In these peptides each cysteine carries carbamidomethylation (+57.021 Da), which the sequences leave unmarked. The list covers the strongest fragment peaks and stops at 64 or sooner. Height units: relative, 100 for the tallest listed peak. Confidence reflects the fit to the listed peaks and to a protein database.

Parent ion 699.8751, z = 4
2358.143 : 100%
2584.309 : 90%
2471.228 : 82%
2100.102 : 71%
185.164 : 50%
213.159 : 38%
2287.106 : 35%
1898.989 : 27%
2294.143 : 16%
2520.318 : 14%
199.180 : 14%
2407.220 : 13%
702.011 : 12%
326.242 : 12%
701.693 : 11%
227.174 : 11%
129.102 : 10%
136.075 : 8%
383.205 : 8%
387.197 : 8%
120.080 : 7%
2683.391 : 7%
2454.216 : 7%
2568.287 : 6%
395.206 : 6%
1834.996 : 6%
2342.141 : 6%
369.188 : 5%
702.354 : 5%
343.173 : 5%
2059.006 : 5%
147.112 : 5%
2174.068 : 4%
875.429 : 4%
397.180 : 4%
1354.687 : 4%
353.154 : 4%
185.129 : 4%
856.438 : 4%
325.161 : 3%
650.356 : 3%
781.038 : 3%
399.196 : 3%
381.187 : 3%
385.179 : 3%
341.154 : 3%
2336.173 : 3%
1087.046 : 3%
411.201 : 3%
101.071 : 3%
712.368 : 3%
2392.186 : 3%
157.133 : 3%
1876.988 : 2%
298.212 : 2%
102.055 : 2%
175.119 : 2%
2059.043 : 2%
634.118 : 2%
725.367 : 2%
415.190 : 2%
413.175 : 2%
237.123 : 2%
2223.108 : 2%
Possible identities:
1) LVILANNCPALRKSEIEYYAM[+15.9949]LAK [strong]
Intensity explained: 72%
Cleavages seen: 11 of 23
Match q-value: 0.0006
Precursor neutral mass: 2795.471 Da
Annotation: {"y1": 147.112, "y6": 712.368, "y7": 875.429, "y16": 1898.989, "y17": 2059.006, "y18++": 1087.046, "y19": 2287.106, "y20": 2358.143, "y21": 2471.228, "y22": 2584.309, "y23": 2683.391, "b2": 213.159, "b3": 326.242, "y1-H2O": 129.102, "y16-CH4SO": 1834.996, "y19-CH4SO": 2223.108, "y20-CH4SO": 2294.143, "y21-CH4SO": 2407.220, "y21-NH3": 2454.216, "y22-CH4SO": 2520.318, "a2": 185.164, "LA-CO internal": 157.133, "LA internal": 185.129, "IL-CO internal": 199.180, "IL internal": 227.174, "ILA internal": 298.212, "imm. E": 102.055, "imm. Y": 136.075}

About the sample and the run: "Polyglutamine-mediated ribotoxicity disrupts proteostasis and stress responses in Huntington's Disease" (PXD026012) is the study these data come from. Organisms in this study: Homo sapiens and Mus musculus. Experimental condition: method: HCD, Orbitrap MS/MS peak list (MaxQuant). Cleaved with trypsin. Processing: isotope clusters collapsed and converted to charge 1; other peaks left as measured.